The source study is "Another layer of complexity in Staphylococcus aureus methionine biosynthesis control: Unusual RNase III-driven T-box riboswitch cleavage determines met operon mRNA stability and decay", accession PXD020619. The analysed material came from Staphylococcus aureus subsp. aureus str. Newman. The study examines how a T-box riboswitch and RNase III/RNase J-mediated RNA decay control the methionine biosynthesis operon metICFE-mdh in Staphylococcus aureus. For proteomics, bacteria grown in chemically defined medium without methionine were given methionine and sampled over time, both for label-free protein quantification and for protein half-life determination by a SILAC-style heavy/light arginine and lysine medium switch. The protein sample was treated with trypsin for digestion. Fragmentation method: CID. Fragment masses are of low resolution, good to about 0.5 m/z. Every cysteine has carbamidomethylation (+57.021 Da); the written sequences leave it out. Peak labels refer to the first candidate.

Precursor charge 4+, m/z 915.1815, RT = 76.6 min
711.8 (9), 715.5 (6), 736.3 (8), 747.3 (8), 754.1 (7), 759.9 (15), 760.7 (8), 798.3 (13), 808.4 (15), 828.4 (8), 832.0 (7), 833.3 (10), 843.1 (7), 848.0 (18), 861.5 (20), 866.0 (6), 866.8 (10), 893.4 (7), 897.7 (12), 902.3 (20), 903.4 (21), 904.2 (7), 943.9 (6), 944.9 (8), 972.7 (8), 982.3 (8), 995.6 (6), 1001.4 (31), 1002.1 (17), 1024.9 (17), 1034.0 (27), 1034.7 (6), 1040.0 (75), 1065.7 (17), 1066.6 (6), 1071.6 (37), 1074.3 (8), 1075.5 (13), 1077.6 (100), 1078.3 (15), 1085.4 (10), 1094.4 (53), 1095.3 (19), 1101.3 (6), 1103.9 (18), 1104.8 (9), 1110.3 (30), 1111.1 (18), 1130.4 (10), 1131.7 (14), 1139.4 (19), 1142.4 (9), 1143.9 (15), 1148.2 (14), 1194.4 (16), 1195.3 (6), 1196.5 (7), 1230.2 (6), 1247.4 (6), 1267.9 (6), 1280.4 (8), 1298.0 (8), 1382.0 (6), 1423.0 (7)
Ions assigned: y6 715.5; y10 1131.7; y14^2+ 747.3; y19^2+ 1024.9; y20^2+ 1075.5; y21^2+ 1103.9; y21^3+ 736.3; y22^2+ 1139.4; y22^3+ 759.9; y23^2+ 1196.5; y25^2+ 1298.0; y29^3+ 1001.4; y31^3+ 1077.6; y32^3+ 1110.3; b8 828.4; y23^3+ or y15^2+ 798.3
Ranked matches:
* ESLVINGDHVTTDAGTGCVHTAPGHGEDDYIVGQK(+8), almost certain
Modifications: a heavy SILAC label on K35; Precursor mass error: +2.1 ppm; Backbone bonds with an ion: 13 of 34; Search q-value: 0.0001; Source protein: Isoleucine--tRNA ligase (ileS, A6QG93); Location: 306-340; Protein's organism: Staphylococcus aureus; Neutral mass: 3656.697 Da